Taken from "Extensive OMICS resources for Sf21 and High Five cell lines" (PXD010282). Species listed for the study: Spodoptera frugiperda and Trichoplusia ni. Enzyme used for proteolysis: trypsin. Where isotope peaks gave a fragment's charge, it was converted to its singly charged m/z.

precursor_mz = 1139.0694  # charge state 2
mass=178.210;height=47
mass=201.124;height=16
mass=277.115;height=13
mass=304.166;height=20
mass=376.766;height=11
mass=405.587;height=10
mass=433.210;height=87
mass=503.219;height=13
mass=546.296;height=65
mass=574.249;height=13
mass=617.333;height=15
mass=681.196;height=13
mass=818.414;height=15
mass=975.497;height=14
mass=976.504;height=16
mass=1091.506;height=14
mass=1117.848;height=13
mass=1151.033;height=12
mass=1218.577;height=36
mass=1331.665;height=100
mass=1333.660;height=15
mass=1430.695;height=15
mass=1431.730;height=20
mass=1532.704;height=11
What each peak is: y6 (617.33), y10 (975.50), y12 (1218.58), y13 (1331.67), b2 (304.17), b3 (433.21), b4 (546.30), IS internal (201.12), y10+i (976.50)
Peptide candidates: {"(+43.01)-LFEISDVVLQDSAAETGAVNR": "low"}
Neutral mass: 2276.124 Da